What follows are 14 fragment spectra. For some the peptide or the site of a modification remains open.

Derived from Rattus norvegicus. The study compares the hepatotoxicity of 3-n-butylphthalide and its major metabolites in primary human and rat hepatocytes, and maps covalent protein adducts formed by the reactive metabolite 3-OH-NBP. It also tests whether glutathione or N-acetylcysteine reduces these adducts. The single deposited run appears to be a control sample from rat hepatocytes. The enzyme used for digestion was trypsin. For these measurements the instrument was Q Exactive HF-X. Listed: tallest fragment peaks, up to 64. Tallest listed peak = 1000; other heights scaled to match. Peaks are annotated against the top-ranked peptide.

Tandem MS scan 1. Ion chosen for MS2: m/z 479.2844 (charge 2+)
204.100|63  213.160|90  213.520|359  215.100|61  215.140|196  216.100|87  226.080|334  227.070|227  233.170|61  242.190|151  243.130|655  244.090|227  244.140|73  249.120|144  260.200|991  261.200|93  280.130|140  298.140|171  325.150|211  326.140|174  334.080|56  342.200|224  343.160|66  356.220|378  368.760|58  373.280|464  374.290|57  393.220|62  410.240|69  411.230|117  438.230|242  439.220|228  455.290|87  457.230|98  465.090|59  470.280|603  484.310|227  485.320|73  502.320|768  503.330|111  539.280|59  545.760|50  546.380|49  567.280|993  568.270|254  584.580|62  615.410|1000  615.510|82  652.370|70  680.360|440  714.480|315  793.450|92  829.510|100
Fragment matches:
| m/z | ion |
|---|---|
| 260.200 | y2+ +LK |
| 373.280 | y3+ +I |
| 502.320 | y4+ +E |
| 615.410 | y5+ +L |
| 714.480 | y6+ +V |
| 829.510 | y7+ +D |
| 244.090 | b2+ +QD |
| 343.160 | b3+ +V |
| 484.310 | y4-H2O+ |
| 226.080 | b2-H2O+ |
| 227.070 | b2-NH3+ |
| 325.150 | b3-H2O+ |
| 326.140 | b3-NH3+ |
| 438.230 | b4-H2O+ |
| 439.220 | b4-NH3+ |
| 567.280 | b5-H2O+ |
| 568.270 | b5-NH3+ |
| 680.360 | b6-H2O+ |
| 793.450 | b7-H2O+ |
| 216.100 | a2+ |
| 470.280 | prec-H2O++ |
| 213.160 | int(VL) |
| 342.200 | int(VLE) |
| 356.220 | int(LEI) |
| 455.290 | int(VLEI) |
| 457.230 | int(DVLE) |
Proposed sequence: QDVLEILK (0.99)
Modified residues: none | Monoisotopic mass: 956.5542 Da | Matched intensity: 74% | Protein's organism: Rattus norvegicus

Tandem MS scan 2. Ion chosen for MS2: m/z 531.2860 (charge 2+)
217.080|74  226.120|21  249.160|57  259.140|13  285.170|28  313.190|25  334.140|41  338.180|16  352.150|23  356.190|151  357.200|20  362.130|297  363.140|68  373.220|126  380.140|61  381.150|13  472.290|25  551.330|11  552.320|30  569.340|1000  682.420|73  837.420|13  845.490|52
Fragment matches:
| m/z | ion |
|---|---|
| 373.220 | y3+ +PTR |
| 472.290 | y4+ +V |
| 569.340 | y5+ +P |
| 285.170 | y5++ |
| 682.420 | y6+ +I |
| 845.490 | y7+ +Y |
| 217.080 | b2+ +DT |
| 380.140 | b3+ +Y |
| 259.140 | y2-NH3+ |
| 356.190 | y3-NH3+ |
| 551.330 | y5-H2O+ |
| 552.320 | y5-NH3+ |
| 362.130 | b3-H2O+ |
| 352.150 | a3+ |
Proposed sequence: DTYIPVPTR (0.99)
Modified residues: none | Monoisotopic mass: 1060.5553 Da | Matched intensity: 88%

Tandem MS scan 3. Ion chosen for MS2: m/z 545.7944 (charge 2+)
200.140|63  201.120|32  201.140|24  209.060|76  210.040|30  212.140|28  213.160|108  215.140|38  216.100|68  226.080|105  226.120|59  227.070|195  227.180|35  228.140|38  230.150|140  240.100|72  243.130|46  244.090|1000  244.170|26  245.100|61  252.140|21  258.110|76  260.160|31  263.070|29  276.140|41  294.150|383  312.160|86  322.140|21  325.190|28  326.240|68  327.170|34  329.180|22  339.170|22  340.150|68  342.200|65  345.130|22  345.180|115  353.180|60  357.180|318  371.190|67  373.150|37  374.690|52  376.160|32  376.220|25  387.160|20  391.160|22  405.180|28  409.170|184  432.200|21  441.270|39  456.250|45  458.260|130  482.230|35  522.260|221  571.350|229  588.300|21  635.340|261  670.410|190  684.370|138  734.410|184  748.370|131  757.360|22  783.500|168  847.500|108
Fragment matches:
| m/z | ion |
|---|---|
| 294.150 | y2+ +M(ox)K |
| 409.170 | y3+ +D |
| 522.260 | y4+ +L |
| 635.340 | y5+ +I |
| 734.410 | y6+ +V |
| 847.500 | y7+ +L |
| 244.090 | b2+ +DQ |
| 357.180 | b3+ +L |
| 456.250 | b4+ +V |
| 230.150 | y2-CH4SO+ |
| 276.140 | y2-H2O+ |
| 345.180 | y3-CH4SO+ |
| 391.160 | y3-H2O+ |
| 458.260 | y4-CH4SO+ |
| 571.350 | y5-CH4SO+ |
| 670.410 | y6-CH4SO+ |
| 783.500 | y7-CH4SO+ |
| 226.080 | b2-H2O+ |
| 227.070 | b2-NH3+ |
| 339.170 | b3-H2O+ |
| 340.150 | b3-NH3+ |
| 216.100 | a2+ |
| 329.180 | a3+ |
| 213.160 | int(LV) |
| 263.070 | int(DM(ox)) |
| 342.200 | int(ILD) |
| 441.270 | int(VILD) |
Proposed sequence: DQLVILDM(ox)K (0.99)
Modified residues: oxidation on M8 | Monoisotopic mass: 1089.5740 Da | Matched intensity: 72% | Protein's organism: Rattus norvegicus

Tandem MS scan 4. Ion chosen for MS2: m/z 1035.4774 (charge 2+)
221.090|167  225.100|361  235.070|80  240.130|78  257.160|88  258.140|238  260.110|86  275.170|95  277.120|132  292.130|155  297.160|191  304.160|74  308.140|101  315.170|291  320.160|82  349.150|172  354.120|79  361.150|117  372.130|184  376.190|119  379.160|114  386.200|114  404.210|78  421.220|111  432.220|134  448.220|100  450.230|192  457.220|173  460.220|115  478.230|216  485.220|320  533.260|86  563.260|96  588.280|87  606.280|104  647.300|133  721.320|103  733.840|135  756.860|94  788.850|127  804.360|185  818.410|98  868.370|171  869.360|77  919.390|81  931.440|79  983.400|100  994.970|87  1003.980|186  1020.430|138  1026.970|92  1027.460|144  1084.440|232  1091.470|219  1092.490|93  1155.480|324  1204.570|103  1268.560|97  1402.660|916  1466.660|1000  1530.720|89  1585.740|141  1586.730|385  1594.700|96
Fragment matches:
| m/z | ion |
|---|---|
| 275.170 | y2+ +QK |
| 404.210 | y3+ +E |
| 533.260 | y4+ +E |
| 647.300 | y5+ +N |
| 931.440 | y8+ +NGL |
| 1585.740 | y14+ |
| 225.100 | b2+ +HS |
| 372.130 | b3+ +M(ox) |
| 485.220 | b4+ +L |
| 257.160 | y2-H2O+ |
| 258.140 | y2-NH3+ |
| 386.200 | y3-H2O+ |
| 354.120 | b3-H2O+ |
| 421.220 | b4-CH4SO+ |
| 457.220 | a4+ |
| 1026.970 | prec-NH3++ |
Proposed sequence: HSM(ox)LPVDDDINGLNEEQK (0.90)
Modified residues: oxidation on M3 | Monoisotopic mass: 2068.9371 Da | Matched intensity: 22% | Protein's organism: Rattus norvegicus

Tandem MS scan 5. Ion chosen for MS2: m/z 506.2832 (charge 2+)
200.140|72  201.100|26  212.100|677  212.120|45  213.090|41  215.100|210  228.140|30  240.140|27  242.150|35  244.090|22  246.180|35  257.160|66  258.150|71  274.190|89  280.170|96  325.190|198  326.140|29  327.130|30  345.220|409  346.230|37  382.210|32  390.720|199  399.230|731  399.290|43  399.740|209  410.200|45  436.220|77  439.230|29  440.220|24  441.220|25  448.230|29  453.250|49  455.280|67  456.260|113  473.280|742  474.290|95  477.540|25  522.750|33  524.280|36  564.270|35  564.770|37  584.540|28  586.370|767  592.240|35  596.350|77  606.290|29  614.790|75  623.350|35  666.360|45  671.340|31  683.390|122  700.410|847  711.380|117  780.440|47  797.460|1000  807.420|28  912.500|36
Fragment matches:
| m/z | ion |
|---|---|
| 274.190 | y2+ +VR |
| 345.220 | y3+ +A |
| 473.280 | y4+ +Q |
| 586.370 | y5+ +I |
| 700.410 | y6+ +N |
| 797.460 | y7+ +P |
| 399.230 | y7++ |
| 912.500 | y8+ +D |
| 215.100 | b2+ +VD |
| 257.160 | y2-NH3+ |
| 456.260 | y4-NH3+ |
| 683.390 | y6-NH3+ |
| 780.440 | y7-NH3+ |
| 390.720 | y7-NH3++ |
| 448.230 | y8-NH3++ |
| 212.100 | int(PN) |
| 242.150 | int(IQ) |
| 327.130 | int(DPN) |
| 524.280 | int(PNIQA) |
| 623.350 | int(PNIQAV) |
Proposed sequence: VDPNIQAVR (0.99)
Modified residues: none | Monoisotopic mass: 1010.5509 Da | Matched intensity: 75%

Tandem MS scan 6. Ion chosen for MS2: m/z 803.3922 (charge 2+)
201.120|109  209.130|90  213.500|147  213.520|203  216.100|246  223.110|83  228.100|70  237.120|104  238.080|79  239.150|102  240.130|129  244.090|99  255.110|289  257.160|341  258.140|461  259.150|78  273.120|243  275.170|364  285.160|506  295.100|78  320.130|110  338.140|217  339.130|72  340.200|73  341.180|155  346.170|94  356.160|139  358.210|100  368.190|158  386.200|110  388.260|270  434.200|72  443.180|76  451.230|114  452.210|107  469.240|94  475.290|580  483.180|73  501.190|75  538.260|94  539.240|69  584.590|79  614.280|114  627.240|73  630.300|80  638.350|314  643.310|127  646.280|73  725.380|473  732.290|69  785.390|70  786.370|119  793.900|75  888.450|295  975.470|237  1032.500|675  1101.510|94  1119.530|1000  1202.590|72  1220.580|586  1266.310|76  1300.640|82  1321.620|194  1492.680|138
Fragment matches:
| m/z | ion |
|---|---|
| 275.170 | y2+ +QK |
| 388.260 | y3+ +I |
| 475.290 | y4+ +S |
| 638.350 | y5+ +Y |
| 725.380 | y6+ +S |
| 888.450 | y7+ +Y |
| 975.470 | y8+ +S |
| 1032.500 | y9+ +G |
| 1119.530 | y10+ +S |
| 1220.580 | y11+ +T |
| 1321.620 | y12+ +T |
| 1492.680 | y14+ +GN |
| 285.160 | b3+ +IGN |
| 386.200 | b4+ +T |
| 258.140 | y2-NH3+ |
| 1101.510 | y10-H2O+ |
| 1202.590 | y11-H2O+ |
| 368.190 | b4-H2O+ |
| 469.240 | b5-H2O+ |
| 614.280 | b7-NH3+ |
| 257.160 | a3+ |
| 358.210 | a4+ |
| 255.110 | int(GNT-H2O) |
| 273.120 | int(GNT) |
Proposed sequence: IGNTTSGSYSYSIQK (0.99)
Modified residues: none | Monoisotopic mass: 1604.7682 Da | Matched intensity: 65% | Protein's organism: Rattus norvegicus

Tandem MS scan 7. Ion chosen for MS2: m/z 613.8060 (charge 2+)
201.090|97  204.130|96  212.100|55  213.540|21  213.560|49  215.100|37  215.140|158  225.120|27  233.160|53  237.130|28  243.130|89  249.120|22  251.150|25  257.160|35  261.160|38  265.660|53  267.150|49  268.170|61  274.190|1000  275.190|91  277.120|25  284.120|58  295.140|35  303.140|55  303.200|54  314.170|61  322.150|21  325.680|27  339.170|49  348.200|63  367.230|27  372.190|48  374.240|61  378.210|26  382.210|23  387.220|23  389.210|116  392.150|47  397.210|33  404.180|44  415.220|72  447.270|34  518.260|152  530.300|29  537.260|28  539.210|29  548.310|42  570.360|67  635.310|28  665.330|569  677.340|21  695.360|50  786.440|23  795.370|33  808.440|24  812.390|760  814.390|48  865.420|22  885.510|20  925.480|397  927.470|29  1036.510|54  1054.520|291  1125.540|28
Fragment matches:
| m/z | ion |
|---|---|
| 274.190 | y2+ +VR |
| 389.210 | y3+ +D |
| 518.260 | y4+ +E |
| 665.330 | y5+ +F |
| 812.390 | y6+ +F |
| 925.480 | y7+ +L |
| 1054.520 | y8+ +E |
| 1125.540 | y9+ +A |
| 415.220 | b4+ |
| 257.160 | y2-NH3+ |
| 372.190 | y3-NH3+ |
| 795.370 | y6-NH3+ |
| 1036.510 | y8-H2O+ |
| 284.120 | b3-H2O+ |
| 397.210 | b4-H2O+ |
| 261.160 | int(LF) |
| 277.120 | int(FE) |
| 314.170 | int(AEL) |
Proposed sequence: TAELFFEDVR (0.99)
Modified residues: none | Monoisotopic mass: 1225.5979 Da | Matched intensity: 65% | Protein's organism: Rattus norvegicus

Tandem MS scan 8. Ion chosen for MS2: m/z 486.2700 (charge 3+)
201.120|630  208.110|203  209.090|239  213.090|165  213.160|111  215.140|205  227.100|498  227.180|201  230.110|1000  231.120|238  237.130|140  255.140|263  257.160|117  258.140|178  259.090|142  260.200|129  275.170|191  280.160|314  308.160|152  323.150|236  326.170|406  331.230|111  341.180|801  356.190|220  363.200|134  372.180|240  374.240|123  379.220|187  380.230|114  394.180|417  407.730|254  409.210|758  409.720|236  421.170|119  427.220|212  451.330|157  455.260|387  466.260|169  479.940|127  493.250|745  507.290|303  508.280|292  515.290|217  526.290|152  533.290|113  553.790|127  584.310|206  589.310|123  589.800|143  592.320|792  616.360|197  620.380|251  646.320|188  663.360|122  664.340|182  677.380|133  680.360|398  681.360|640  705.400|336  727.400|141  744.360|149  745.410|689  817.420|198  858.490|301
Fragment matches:
| m/z | ion |
|---|---|
| 356.190 | y3+ +TVH |
| 455.260 | y4+ +V |
| 584.310 | y5+ +E |
| 681.360 | y6+ +P |
| 341.180 | y6++ |
| 323.150 | b3+ +GHQ |
| 394.180 | b4+ +A |
| 493.250 | b5+ +V |
| 592.320 | b6+ +V |
| 705.400 | b7+ +L |
| 308.160 | int(PEV-H2O) |
| 326.170 | int(PEV) |
| 427.220 | int(PEVT) |
Proposed sequence: GHQAVVLAPEVTVH (0.99)
Modified residues: none | Monoisotopic mass: 1455.7834 Da | Matched intensity: 31%

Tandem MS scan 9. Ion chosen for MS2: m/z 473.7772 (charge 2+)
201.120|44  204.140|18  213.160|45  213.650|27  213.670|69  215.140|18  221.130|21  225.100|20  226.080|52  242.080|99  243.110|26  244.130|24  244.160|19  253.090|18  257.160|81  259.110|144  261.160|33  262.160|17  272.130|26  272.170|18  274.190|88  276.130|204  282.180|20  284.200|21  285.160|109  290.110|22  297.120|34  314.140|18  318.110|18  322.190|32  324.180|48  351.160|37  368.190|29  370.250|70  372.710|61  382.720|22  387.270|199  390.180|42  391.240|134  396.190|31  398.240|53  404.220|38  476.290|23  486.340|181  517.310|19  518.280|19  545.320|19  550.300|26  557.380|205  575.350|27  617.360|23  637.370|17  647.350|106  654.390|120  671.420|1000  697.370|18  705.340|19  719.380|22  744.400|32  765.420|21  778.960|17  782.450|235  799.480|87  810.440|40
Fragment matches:
| m/z | ion |
|---|---|
| 274.190 | y2+ +VR |
| 387.270 | y3+ +L |
| 486.340 | y4+ +V |
| 557.380 | y5+ +A |
| 671.420 | y6+ +N |
| 799.480 | y7+ +Q |
| 276.130 | b2+ +FQ |
| 390.180 | b3+ +N |
| 257.160 | y2-NH3+ |
| 370.250 | y3-NH3+ |
| 654.390 | y6-NH3+ |
| 782.450 | y7-NH3+ |
| 259.110 | b2-NH3+ |
| 213.160 | int(VL) |
| 243.110 | int(QN) |
| 398.240 | int(NAVL) |
Proposed sequence: FQNAVLVR (0.99)
Modified residues: none | Monoisotopic mass: 945.5396 Da | Matched intensity: 63% | Protein's organism: Rattus norvegicus

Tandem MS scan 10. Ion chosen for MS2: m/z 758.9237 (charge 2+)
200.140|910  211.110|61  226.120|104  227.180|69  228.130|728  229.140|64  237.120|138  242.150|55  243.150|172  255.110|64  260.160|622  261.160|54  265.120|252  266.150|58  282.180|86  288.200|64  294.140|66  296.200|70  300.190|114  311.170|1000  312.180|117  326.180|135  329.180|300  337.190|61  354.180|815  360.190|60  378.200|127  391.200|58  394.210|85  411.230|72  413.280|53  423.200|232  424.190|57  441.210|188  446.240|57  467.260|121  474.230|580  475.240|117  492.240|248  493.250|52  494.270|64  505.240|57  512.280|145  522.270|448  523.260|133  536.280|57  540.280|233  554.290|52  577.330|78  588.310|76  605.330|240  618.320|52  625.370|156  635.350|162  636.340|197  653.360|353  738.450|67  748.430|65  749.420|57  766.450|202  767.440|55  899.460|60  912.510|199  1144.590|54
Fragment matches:
| m/z | ion |
|---|---|
| 260.160 | y2+ +LQ |
| 912.510 | y9+ |
| 228.130 | b2+ +NI |
| 329.180 | b3+ +T |
| 492.240 | b4+ +Y |
| 605.330 | b5+ +L |
| 1144.590 | b11+ |
| 242.150 | y2-H2O+ |
| 211.110 | b2-NH3+ |
| 311.170 | b3-H2O+ |
| 474.230 | b4-H2O+ |
| 588.310 | b5-NH3+ |
| 200.140 | a2+ |
| 577.330 | a5+ |
| 282.180 | int(LPA) |
| 300.190 | int(SVL) |
| 360.190 | int(ITY-H2O) |
| 378.200 | int(ITY) |
| 441.210 | int(PAGQS) |
Proposed sequence: NITYLPAGQSVLLQ (0.70); else other (0.30)

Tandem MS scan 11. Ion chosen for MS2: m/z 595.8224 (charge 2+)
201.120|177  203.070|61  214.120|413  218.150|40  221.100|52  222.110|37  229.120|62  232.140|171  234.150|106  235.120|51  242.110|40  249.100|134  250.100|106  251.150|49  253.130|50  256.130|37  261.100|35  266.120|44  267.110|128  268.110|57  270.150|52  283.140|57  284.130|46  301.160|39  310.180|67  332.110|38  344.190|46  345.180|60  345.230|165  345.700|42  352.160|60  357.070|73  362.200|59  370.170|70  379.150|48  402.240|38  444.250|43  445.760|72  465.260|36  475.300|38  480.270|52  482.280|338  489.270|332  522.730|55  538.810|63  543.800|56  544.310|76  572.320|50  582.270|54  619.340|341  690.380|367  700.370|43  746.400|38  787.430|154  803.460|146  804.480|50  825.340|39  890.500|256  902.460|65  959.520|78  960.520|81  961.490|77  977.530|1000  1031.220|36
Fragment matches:
| m/z | ion |
|---|---|
| 232.140 | y2+ +GR |
| 345.230 | y3+ +L |
| 482.280 | y4+ +H |
| 619.340 | y5+ +H |
| 310.180 | y5++ |
| 690.380 | y6+ +A |
| 345.700 | y6++ |
| 803.460 | y7+ +L |
| 402.240 | y7++ |
| 890.500 | y8+ +S |
| 445.760 | y8++ |
| 977.530 | y9+ +S |
| 489.270 | y9++ |
| 538.810 | y10++ +V |
| 214.120 | b2+ +NV |
| 959.520 | b9+ |
| 465.260 | y4-NH3+ |
| 960.520 | y9-NH3+ |
| 480.270 | y9-H2O++ |
| 283.140 | b3-H2O+ |
| 284.130 | b3-NH3+ |
| 370.170 | b4-H2O+ |
| 251.150 | int(HL) |
Proposed sequence: NVSSLAHHLGR (0.99)
Modified residues: none | Monoisotopic mass: 1189.6316 Da | Matched intensity: 63%

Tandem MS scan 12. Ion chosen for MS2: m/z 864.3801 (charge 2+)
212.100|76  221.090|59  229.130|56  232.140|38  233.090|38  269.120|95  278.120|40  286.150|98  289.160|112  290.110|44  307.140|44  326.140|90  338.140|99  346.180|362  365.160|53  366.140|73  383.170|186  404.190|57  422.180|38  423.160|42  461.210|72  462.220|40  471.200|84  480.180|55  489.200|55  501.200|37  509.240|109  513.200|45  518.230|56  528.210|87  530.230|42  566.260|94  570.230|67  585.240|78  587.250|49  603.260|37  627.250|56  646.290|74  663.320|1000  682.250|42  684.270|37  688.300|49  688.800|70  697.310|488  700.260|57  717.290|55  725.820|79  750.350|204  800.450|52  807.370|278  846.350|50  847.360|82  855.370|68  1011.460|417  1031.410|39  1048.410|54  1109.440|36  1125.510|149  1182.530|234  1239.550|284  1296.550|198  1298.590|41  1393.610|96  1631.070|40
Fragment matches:
| m/z | ion |
|---|---|
| 232.140 | y2+ +GR |
| 289.160 | y3+ +G |
| 346.180 | y4+ +G |
| 509.240 | y5+ +Y |
| 566.260 | y6+ +G |
| 663.320 | y7+ +P |
| 750.350 | y8+ +S |
| 807.370 | y9+ +G |
| 1011.460 | y11+ +FG |
| 1125.510 | y12+ +N |
| 1182.530 | y13+ +G |
| 1239.550 | y14+ +G |
| 1296.550 | y15+ +G |
| 1393.610 | y16+ +P |
| 697.310 | y16++ |
| 725.820 | y17++ +G |
| 221.090 | b2+ +YG |
| 489.200 | b6+ |
| 603.260 | b8+ +GG |
| 717.290 | b9+ +N |
| 646.290 | y7-NH3+ |
| 847.360 | y10-NH3+ |
| 688.300 | y16-H2O++ |
| 688.800 | y16-NH3++ |
| 471.200 | b6-H2O+ |
| 528.210 | b7-H2O+ |
| 585.240 | b8-H2O+ |
| 700.260 | b9-NH3+ |
| 846.350 | b10-H2O+ |
| 1048.410 | b13-NH3+ |
| 461.210 | a6+ |
| 855.370 | prec-H2O++ |
| 212.100 | int(GGP) |
| 269.120 | int(GGGP) |
| 530.230 | int(PGGGNF) |
Proposed sequence: YGGGPGGGNFGGSPGYGGGR (0.99)
Modified residues: none | Monoisotopic mass: 1726.7448 Da | Matched intensity: 77% | Protein's organism: Rattus norvegicus

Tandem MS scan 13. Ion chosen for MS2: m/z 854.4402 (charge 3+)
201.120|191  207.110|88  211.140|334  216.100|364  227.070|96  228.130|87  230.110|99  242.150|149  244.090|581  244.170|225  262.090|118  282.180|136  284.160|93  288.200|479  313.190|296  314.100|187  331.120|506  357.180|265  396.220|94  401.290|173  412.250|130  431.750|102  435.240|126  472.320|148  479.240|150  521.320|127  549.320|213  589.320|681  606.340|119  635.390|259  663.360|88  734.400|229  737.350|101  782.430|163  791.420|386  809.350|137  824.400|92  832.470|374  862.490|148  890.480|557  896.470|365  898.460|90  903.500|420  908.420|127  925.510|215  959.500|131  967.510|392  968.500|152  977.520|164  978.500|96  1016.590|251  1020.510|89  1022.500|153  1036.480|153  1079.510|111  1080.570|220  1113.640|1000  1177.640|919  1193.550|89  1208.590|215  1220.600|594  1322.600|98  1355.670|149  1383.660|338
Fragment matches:
| m/z | ion |
|---|---|
| 288.200 | y2+ +IR |
| 401.290 | y3+ +I |
| 472.320 | y4+ +A |
| 635.390 | y5+ +Y |
| 782.430 | y6+ +M(ox) |
| 896.470 | y7+ +N |
| 967.510 | y8+ +A |
| 1080.570 | y9+ +L |
| 1177.640 | y10+ +P |
| 589.320 | y10++ |
| 313.190 | b3+ +AIQ |
| 412.250 | b4+ +V |
| 549.320 | b5+ +H |
| 606.340 | b6+ +G |
| 663.360 | b7+ +G |
| 734.400 | b8+ +A |
| 791.420 | b9+ +G |
| 890.480 | b10+ +V |
| 977.520 | b11+ +S |
| 1220.600 | b13+ +QD |
| 1383.660 | b14+ +Y |
| 832.470 | y7-CH4SO+ |
| 1016.590 | y9-CH4SO+ |
| 1113.640 | y10-CH4SO+ |
| 959.500 | b11-H2O+ |
| 824.400 | b17-NH3++ |
| 1036.480 | b20-NH3++ |
| 521.320 | a5+ |
| 862.490 | a10+ |
| 1355.670 | a14+ |
| 216.100 | int(SQ) |
| 242.150 | int(IQ) |
| 282.180 | int(PLA) |
Proposed sequence: AIQVHGGAGVSQDYPLANM(ox)YAIIR as its M+1 isotope (0.99)
Modified residues: oxidation on M19 | Monoisotopic mass: 2559.2904 Da | Matched intensity: 65% | Protein's organism: Rattus norvegicus

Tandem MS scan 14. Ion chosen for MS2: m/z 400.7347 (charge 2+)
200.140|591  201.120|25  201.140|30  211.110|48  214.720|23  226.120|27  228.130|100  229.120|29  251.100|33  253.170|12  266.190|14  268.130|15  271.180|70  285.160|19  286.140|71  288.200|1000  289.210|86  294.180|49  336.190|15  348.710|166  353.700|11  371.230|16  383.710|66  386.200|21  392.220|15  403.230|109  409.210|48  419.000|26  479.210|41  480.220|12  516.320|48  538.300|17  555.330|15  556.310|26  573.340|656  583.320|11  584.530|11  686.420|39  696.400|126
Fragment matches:
| m/z | ion |
|---|---|
| 288.200 | y2+ +LR |
| 403.230 | y3+ +D |
| 516.320 | y4+ +L |
| 573.340 | y5+ +G |
| 686.420 | y6+ +L |
| 228.130 | b2+ +NL |
| 285.160 | b3+ +G |
| 271.180 | y2-NH3+ |
| 386.200 | y3-NH3+ |
| 555.330 | y5-H2O+ |
| 556.310 | y5-NH3+ |
| 211.110 | b2-NH3+ |
| 268.130 | b3-NH3+ |
| 200.140 | a2+ |
| 392.220 | prec-NH3++ |
| 229.120 | int(LD) |
| 286.140 | int(GLD) |
Proposed sequence: NLGLDLR (0.99)
Modified residues: none | Monoisotopic mass: 799.4552 Da | Matched intensity: 77%